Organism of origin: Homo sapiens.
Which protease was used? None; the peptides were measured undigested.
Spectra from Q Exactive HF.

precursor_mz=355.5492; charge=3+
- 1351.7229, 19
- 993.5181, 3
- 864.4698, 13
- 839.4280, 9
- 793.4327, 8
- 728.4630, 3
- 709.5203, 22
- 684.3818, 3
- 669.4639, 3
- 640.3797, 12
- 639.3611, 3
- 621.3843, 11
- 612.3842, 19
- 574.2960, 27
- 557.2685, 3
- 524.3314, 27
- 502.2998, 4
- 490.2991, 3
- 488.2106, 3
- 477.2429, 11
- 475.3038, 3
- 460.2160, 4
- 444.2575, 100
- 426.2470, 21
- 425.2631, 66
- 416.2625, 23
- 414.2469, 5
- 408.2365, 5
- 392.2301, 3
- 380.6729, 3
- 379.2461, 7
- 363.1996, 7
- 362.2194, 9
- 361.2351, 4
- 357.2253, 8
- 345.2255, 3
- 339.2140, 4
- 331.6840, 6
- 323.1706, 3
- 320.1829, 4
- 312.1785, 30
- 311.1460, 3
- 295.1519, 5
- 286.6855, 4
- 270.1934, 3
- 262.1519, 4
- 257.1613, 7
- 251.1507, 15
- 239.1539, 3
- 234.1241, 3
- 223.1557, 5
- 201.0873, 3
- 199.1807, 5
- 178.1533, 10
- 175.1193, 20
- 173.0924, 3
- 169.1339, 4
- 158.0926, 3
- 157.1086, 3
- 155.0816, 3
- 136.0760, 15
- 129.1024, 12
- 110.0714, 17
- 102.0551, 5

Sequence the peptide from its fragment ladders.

Precursor m/z = 355.5492, charge = 3+, neutral mass = 1063.626 Da.

y ions read from the C-terminal end; the starting point is water plus a proton (19.018):
y1 175.1193: +156.1015 = R
y2 312.1785: +137.0592 = H
y3 425.2631: +113.0846 = L/I
y4 524.3314: +99.0683 = V
y5 621.3843: +97.0529 = P
Remainder from the last y ion to MH+: 443.25 = a stretch that the mass alone does not identify

Starting from a proton (1.007), the b series reads from the N-terminus:
b2 270.1934: +269.1861 = a gap that could be L/I + R
b3 357.2253: +87.0319 = S
b4 444.2575: +87.0322 = S
b6 640.3797: +196.1222 = a gap that could be P + V
From the last b ion to the whole peptide (MH+ - H2O): 406.24 = a stretch that the mass alone does not identify

That gives [gap 269.1861]SSPVLHR; these steps do not settle the rest. I and L are not distinguished.

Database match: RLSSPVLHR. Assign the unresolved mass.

RL accounts for the 269.1861 gap (calc. 269.185).
The whole peptide comes to 1063.625 Da, against 1063.626 measured.

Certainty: almost certain
Explained peaks: imm. H 110.0714; y1-18 157.1086; y1-17 158.0926; y1 175.1193; internal LH-28 223.1557; internal LH 251.1507; b5-18^2+ 262.1519; b2 270.1934; y2-17 295.1519; y2 312.1785; b3-18 339.2140; b3 357.2253; y3-17 408.2365; a4 416.2625; y3 425.2631; b4-18 426.2470; b4 444.2575; y4 524.3314; a6 612.3842; y5 621.3843; b6 640.3797